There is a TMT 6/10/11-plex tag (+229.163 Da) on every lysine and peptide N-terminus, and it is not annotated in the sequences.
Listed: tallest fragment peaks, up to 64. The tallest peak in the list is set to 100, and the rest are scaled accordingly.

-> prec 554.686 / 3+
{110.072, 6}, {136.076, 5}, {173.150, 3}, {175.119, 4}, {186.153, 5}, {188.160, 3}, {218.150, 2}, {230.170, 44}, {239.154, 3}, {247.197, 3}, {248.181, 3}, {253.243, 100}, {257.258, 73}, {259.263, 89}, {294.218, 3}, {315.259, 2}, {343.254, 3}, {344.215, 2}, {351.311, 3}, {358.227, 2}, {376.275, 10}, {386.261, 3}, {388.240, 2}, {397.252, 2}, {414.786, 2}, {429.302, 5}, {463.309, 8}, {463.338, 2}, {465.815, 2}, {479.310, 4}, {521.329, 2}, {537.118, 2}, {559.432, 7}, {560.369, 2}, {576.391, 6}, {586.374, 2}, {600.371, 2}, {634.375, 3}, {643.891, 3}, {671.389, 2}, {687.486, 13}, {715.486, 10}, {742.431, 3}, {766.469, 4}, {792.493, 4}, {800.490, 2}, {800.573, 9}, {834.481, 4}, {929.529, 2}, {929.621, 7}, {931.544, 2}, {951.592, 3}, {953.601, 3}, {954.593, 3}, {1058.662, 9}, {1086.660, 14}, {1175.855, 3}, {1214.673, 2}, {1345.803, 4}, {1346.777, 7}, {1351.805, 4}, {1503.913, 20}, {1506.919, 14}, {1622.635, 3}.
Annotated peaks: 376.275 = y1 +K, 463.309 = y2 +S, 576.391 = y3 +L, 834.481 = y5 +EE, 294.218 = b1^2 +K, 715.486 = b2 +Q, 414.786 = b3^2 +I, 479.310 = b4^2 +E, 1086.660 = b5 +E, 600.371 = b6^2 +L, 643.891 = b7^2 +S, 344.215 = y4-H2O^2, 559.432 = a1, 687.486 = a2, 800.573 = a3, 1058.662 = a5, 230.170 = tag ion
Shortlist: {"KQIEELSK": "99%"}
PTMs: only the fixed ones
Elemental formula: C66[13C]12H135N14[15N]3O21
Bonds covered: 7 of 7
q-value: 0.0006
Order not fixed by the main ion series: none

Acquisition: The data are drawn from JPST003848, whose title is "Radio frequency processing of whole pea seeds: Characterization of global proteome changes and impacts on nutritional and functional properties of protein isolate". Organism(s): Lathyrus oleraceus subsp. oleraceus. Proteins were digested with trypsin. Tandem mass spectra were obtained on Q Exactive.